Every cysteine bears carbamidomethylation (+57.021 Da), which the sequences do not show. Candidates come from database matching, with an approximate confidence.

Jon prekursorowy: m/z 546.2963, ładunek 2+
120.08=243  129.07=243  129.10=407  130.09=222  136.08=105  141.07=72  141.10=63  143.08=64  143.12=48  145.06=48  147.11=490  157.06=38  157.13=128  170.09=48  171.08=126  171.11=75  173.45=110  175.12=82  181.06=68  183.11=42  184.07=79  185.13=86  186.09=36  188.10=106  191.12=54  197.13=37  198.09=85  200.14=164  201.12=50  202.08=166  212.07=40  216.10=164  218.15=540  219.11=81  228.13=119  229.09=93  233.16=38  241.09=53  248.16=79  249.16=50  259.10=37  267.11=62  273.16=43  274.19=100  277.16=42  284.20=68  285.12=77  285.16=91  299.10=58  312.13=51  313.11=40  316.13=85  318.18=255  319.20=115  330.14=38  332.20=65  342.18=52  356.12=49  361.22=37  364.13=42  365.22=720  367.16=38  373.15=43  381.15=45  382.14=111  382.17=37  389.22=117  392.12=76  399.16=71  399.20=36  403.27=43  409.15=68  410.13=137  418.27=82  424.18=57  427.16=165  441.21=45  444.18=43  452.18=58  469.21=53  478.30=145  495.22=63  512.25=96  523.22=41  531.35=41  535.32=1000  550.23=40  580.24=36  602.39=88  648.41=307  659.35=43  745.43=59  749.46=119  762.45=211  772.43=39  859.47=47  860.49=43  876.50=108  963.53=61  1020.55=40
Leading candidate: AGSNNIGIFAK 0.99
PTMs: none
Calculated monoisotopic mass: 1090.5771 Da
Explained intensity: 68%
From protein: Outer membrane autotransporter barrel domain protein (HMPREF0397_1639, D5REK4)
Protein's organism: Fusobacterium nucleatum
Measured neutral mass: 1090.578 Da
Residues whose order the peaks leave open: none
Labelled peaks:
| m/z | ion |
|---|---|
| 535.32 | y5 |
| 365.22 | y3 |
| 218.15 | y2 |
| 147.11 | y1 |
| 129.10 | y1-18 |
| 648.41 | y6 |
| 318.18 | internal GIF |
| 120.08 | F immonium |
| 129.07 | b2 |
| 130.09 | y1-17 |
| 762.45 | y7 |
| 202.08 | internal SN |
| 427.16 | b5-17 |
| 200.14 | y2-18 |
| 216.10 | b3 |
| 478.30 | y4 |
| 228.13 | internal NI |
| 389.22 | internal GIFA |
| 876.50 | y8 |
| 188.10 | a3 |
| 229.09 | internal NN |
| 285.16 | internal NIG |
| 198.09 | b3-18 |
| 316.13 | internal SNN |
| 219.11 | internal FA |
| 184.07 | internal SN-18 |
| 171.11 | internal IG |
| 284.20 | internal IGI |
| 332.20 | internal IFA |
| 963.53 | y9 |
| 745.43 | y7-17 |
| 191.12 | internal FA-28 |
| 241.09 | internal GSN-18 |
| 342.18 | internal NNI |
| 312.13 | b4-18 |
| 201.12 | y2-17 |
| 145.06 | internal GS |
| 143.12 | internal IG-28 |
| 859.47 | y8-17 |
| 444.18 | b5 |
| 373.15 | internal GSNN |
| 313.11 | b4-17 |
| 1020.55 | y10 |
| 330.14 | b4 |
| 259.10 | internal GSN |
| 399.20 | internal NNIG |
Further peaks fit a co-eluting peptide: NTQFALVATK/2 at m/z 546.80, with y2 248.16, y3 319.20, y4 418.27, y5 531.35, y6 602.39, y7 749.46

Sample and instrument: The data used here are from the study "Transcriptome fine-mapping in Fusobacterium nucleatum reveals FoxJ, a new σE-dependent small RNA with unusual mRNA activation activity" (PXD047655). Sampled organism(s): Fusobacterium nucleatum subsp. nucleatum ATCC 23726. Recorded for this sample: strain: ATCC 23726; material: cells; genome: NZ_CP028109.1. Protein cleavage by trypsin. Recorded with HCD fragmentation (instrument: Orbitrap Fusion).